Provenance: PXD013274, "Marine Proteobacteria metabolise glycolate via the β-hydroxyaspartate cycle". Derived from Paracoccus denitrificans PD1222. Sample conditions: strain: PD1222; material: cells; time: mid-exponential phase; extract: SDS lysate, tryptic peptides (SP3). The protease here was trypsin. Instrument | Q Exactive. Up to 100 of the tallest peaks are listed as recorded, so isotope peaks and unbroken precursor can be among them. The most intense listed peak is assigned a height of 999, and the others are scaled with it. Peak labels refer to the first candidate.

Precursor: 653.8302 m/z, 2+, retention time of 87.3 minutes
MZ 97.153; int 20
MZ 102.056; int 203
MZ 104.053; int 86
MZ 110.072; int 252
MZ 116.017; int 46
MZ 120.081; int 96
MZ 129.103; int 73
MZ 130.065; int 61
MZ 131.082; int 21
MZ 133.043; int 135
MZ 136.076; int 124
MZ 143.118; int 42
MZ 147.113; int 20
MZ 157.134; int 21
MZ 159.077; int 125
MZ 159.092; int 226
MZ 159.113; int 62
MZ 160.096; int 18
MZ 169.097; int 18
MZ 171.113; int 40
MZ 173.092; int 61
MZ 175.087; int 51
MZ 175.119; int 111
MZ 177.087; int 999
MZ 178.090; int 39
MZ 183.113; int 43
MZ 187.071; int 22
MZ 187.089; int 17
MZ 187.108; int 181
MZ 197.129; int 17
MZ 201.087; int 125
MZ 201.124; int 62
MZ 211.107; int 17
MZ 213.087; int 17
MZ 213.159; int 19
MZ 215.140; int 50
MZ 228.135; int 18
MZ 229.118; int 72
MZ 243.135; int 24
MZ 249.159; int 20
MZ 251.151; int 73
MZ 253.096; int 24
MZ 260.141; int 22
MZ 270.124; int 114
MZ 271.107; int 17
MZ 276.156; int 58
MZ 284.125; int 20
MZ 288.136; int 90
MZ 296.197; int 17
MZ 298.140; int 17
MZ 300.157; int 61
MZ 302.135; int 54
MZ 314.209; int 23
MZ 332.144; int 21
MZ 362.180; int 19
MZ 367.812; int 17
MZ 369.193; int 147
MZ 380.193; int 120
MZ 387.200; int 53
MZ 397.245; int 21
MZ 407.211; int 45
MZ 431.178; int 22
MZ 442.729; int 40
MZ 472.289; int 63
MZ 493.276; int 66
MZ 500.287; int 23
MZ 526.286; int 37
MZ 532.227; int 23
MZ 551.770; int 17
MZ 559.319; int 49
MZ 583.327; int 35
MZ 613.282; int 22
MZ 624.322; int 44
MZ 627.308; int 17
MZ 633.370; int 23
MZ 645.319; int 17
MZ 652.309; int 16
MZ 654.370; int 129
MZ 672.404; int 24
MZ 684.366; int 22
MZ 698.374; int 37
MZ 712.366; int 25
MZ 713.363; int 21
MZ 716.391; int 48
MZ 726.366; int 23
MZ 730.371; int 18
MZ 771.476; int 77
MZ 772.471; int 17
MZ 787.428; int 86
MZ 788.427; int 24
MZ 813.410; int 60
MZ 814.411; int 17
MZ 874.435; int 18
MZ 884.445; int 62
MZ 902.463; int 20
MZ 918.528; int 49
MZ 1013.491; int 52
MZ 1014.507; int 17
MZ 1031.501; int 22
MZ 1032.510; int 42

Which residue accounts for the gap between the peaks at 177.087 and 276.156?
Gap of 99.069 observed, consistent with residue mass 99.068 for valine (V).

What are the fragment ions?
y2 +SA at 177.087 | y3 +V at 276.156 | b2 +WT at 288.136 | b3 +V at 387.200 | b4 +L at 500.287 | b6 +TE at 730.371 | b8 +TA at 902.463 | b9 +E at 1031.501 | y2-H2O at 159.077 | b2-H2O at 270.124 | b3-H2O at 369.193 | b5-H2O at 583.327 | b6-H2O at 712.366 | b7-H2O at 813.410 | b8-H2O at 884.445 | b9-H2O at 1013.491 | a2 at 260.141 | a4 at 472.289 | parent-NH3++ at 645.319 | int ETA-H2O at 284.125 | int TVL-H2O at 296.197 | int AEV at 300.157 | int ETA at 302.135 | int TVL at 314.209 | int TET at 332.144 | int ETAE at 431.178 | Imm-E at 102.056 | Imm-W at 159.092 | Imm-W iso1 at 160.096 | y2 iso1 at 178.090 | b6-H2O iso1 at 713.363 | b7-H2O iso1 at 814.411

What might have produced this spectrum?
1. WTVLTETAEVSA - very strong